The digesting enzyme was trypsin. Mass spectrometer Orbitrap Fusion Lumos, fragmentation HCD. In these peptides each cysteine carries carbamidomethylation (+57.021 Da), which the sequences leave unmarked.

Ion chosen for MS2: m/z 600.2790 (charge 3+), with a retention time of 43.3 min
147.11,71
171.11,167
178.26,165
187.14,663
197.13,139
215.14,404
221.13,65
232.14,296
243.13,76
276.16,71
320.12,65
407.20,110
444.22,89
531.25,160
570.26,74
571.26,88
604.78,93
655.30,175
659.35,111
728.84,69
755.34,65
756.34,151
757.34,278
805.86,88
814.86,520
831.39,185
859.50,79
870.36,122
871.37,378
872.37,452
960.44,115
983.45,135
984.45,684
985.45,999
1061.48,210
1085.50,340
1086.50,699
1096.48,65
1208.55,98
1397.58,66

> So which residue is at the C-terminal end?
That is arginine (R).

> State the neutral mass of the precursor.
1797.815 Da, where the mass equals 3 times (m/z − 1.00728).

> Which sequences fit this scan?
AVDGFTFTEGDKSPDGR
Match confidence: 99%

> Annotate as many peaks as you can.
{"b2": 171.11, "y2": 232.14, "int(DGF)": 320.12, "y8-H2O++": 407.20, "y4": 444.22, "y5": 531.25, "y11++": 604.78, "y12++": 655.30, "y6": 659.35, "y13++": 728.84, "y14++": 757.34, "y15-H2O++": 805.86, "y15++": 814.86, "y8": 831.39, "y9": 960.44, "y10": 1061.48, "y11": 1208.55}

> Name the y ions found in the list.
y2, y4, y5, y6, y8, y9, y10, y11, y12, y13, y14 and y15.

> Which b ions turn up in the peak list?
b2.

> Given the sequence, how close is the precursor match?
By calculation the m/z is 600.2796, which means an error of -1.0 ppm.